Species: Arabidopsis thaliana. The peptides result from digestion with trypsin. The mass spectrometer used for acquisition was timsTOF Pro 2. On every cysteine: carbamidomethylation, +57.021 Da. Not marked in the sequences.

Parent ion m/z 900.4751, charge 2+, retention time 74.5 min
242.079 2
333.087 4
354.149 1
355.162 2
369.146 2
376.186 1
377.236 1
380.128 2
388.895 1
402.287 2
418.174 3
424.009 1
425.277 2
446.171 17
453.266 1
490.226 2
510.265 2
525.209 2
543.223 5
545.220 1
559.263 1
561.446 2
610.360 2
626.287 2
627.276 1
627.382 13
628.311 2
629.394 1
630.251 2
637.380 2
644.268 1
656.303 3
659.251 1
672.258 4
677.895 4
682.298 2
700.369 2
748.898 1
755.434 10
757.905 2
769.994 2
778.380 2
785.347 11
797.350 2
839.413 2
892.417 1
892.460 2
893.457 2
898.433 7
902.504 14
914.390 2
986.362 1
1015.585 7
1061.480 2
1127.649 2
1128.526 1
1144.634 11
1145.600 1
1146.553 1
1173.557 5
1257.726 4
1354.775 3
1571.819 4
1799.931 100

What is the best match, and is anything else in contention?
LN(+0.98)GCPIELFQPEILR [confident]

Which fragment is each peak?
1799.931 → parent
446.171 → b4
902.504 → y7
627.382 → y5
1144.634 → y9
785.347 → b7
755.434 → y6
898.433 → b8
1015.585 → y8
543.223 → b5
1173.557 → b10
677.895 → y11^2
1257.726 → y10
1571.819 → y13
333.087 → int. N(+0.98)GC
1354.775 → y11
418.174 → a4
656.303 → b6
628.311 → a6
355.162 → int. QPE
525.209 → b5-H2O
757.905 → y12^2
610.360 → y5-NH3
748.898 → y12-H2O^2

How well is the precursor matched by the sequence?
Theory gives m/z 900.4717; the error is then +3.8 ppm.

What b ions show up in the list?
b4, b5, b6, b7, b8 and b10.

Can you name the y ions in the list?
y5, y6, y7, y8, y9, y10, y11, y12 and y13.